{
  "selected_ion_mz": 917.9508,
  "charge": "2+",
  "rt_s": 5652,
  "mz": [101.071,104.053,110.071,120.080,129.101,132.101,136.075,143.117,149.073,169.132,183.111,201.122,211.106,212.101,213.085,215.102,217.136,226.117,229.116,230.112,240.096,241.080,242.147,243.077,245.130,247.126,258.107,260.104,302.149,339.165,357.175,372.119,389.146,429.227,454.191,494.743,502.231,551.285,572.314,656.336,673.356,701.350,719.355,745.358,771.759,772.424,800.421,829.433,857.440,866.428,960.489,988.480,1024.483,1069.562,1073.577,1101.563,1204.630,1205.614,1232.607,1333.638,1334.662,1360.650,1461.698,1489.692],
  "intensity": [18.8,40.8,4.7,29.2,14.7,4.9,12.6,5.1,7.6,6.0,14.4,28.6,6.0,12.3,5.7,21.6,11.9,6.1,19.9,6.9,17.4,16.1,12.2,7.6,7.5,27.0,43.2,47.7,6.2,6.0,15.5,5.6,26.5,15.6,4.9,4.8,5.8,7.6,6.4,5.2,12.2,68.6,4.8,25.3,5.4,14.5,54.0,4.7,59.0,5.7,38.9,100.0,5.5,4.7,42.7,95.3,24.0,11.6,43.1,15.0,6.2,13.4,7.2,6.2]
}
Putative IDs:
  RLSNTEVGMLMQEVDL - 99%
Modified residues: none | Elemental formula: C76H131N21O27S2 | Organism: Streptomyces coelicolor
Peaks accounted for:
- 988.480: b9
- 1101.563: b10
- 701.350: b6
- 857.440: b8
- 800.421: b7
- 260.104: int MQ
- 258.107: int QE
- 1232.607: b11
- 104.053: immonium M
- 960.489: a9
- 201.122: int LS
- 247.126: y2
- 389.146: int MQE
- 745.358: b13++
- 215.102: int VD
- 229.116: y2-H2O
- 101.071: immonium Q
- 240.096: int QE-H2O
- 429.227: b8++
- 357.175: int QEV
- 772.424: a7
- 183.111: int LS-H2O
- 1360.650: b12
- 673.356: a6
- 217.136: int ML-CO
- 551.285: b10++
- 245.130: int ML
- 1461.698: a13
- 230.112: int QE-CO
- 572.314: b5
- 1489.692: b13
- 302.149: int GML
- 339.165: int QEV-H2O
- 502.231: int LMQE
- 132.101: y1
- 494.743: b9++

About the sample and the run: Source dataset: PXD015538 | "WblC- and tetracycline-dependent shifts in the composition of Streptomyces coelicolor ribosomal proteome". In terms of species, the sample is from Streptomyces coelicolor A3(2). The sample: strain: A3(2); material: 70S ribosome fraction; genotype: wild type; treatment: untreated. Cleaved with trypsin. Acquisition details: instrument Q Exactive, fragmentation HCD.